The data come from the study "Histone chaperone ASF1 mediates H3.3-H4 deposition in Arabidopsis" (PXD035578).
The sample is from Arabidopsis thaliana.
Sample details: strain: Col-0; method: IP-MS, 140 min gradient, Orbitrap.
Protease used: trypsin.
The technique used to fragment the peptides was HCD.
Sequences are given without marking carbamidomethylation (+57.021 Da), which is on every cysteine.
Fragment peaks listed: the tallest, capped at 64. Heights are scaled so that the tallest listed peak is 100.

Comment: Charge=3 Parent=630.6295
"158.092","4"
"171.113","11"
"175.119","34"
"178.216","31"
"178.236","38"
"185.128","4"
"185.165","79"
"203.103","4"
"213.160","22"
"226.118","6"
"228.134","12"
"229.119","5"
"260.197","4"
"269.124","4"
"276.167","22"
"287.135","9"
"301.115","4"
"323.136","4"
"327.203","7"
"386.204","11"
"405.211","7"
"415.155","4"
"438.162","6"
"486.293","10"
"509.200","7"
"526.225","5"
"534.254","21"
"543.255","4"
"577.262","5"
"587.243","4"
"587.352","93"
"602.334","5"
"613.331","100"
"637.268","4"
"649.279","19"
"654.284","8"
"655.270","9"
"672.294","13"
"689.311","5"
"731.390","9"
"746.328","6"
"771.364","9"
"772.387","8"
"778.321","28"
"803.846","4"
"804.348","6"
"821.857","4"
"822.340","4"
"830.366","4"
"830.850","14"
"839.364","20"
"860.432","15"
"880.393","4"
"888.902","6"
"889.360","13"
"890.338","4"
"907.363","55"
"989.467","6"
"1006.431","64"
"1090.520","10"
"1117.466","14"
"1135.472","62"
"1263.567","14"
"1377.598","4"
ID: LVADNNKEVEEDEETR
Conf.: 99%
Chemical formula: C76H124N22O34 | Precursor mass error: +0.9 ppm | Bonds covered: 15 of 15 | Residues the ladder does not order: none
Fragment ions: y1-NH3 at 158.092 | int(VA) at 171.113 | y1 at 175.119 | a2 at 185.165 | b2 at 213.160 | int(EV) at 229.119 | y2 at 276.167 | int(ADN) at 301.115 | y3 at 405.211 | int(ADNN) at 415.155 | y4 at 534.254 | y5 at 649.279 | y11 2+ at 689.311 | y12 2+ at 746.328 | y6 at 778.321 | y13 2+ at 803.846 | y13 2+ isotope at 804.348 | y14-H2O 2+ at 830.366 | y14-NH3 2+ at 830.850 | y14 2+ at 839.364 | y15-NH3 2+ at 880.393 | y15 2+ at 888.902 | y7-H2O at 889.360 | y7-NH3 at 890.338 | y7 at 907.363 | y8 at 1006.431 | y9-H2O at 1117.466 | y9 at 1135.472 | y10 at 1263.567